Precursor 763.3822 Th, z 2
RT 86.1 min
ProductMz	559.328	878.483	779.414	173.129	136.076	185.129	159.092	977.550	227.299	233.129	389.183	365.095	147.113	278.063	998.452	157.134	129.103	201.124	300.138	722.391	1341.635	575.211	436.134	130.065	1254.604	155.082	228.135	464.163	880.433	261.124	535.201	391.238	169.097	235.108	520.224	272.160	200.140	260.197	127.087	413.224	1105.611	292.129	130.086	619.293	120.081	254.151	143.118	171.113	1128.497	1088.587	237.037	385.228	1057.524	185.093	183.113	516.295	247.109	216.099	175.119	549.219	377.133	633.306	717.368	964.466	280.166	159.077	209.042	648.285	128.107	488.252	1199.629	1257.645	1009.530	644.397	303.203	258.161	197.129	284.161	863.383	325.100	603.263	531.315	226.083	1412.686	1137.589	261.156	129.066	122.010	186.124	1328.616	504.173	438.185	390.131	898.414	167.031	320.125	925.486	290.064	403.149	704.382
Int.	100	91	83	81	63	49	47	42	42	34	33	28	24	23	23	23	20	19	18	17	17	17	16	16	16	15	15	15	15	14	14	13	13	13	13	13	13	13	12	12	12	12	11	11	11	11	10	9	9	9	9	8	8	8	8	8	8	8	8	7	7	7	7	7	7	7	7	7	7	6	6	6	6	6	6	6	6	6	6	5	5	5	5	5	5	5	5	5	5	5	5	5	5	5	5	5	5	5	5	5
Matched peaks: 147.113 (y_1); 260.197 (y_2); 391.238 (y_3); 559.328 (y_5); 722.391 (y_6); 779.414 (y_7); 878.483 (y_8); 977.550 (y_9); 1105.611 (y_10); 1254.604 (y_11); 1341.635 (y_12); 1412.686 (y_13); 185.129 (b_2); 272.160 (b_3); 549.219 (b_5); 648.285 (b_6); 129.103 (y_1-H2O); 130.086 (y_1-NH3); 1088.587 (y_10-NH3); 619.293 (y_11-NH3++); 254.151 (b_3-H2O); 403.149 (b_4-H2O); 157.134 (a_2); 159.077 (int(AS)); 169.097 (int(PA)); 200.140 (int(QV-CO)); 209.042 (int(SC[+45.9877]-CO)); 228.135 (int(QV)); 233.129 (int(YP-CO)); 237.037 (int(SC[+45.9877])); 261.124 (int(YP)); 278.063 (int(C[+45.9877]Q)); 300.138 (int(PAM)); 365.095 (int(SC[+45.9877]Q)); 377.133 (int(C[+45.9877]QV)); 389.183 (int(GYPA)); 413.224 (int(PAMI)); 436.134 (int(ASC[+45.9877]Q)); 464.163 (int(SC[+45.9877]QV)); 136.076 (Y immonium)
Candidates, best first:
- IASC[+45.9877]QVVGYPAMIK [confident]
Elemental formula: C67H112N16O18S3; Backbone bonds with an ion: 12 of 13; Precursor neutral mass: 1524.750 Da; Peptide ends: one end was not made by the enzyme; Stretches of unproven order: P10-A11

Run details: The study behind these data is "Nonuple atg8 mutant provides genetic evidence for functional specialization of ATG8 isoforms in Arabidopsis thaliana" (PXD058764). The material is from Arabidopsis thaliana. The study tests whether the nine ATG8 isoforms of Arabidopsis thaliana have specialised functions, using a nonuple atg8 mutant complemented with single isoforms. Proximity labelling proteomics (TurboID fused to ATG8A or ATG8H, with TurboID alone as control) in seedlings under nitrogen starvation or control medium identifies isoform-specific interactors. Protease for the digest: trypsin. Instrument: Orbitrap Exploris 480, HCD.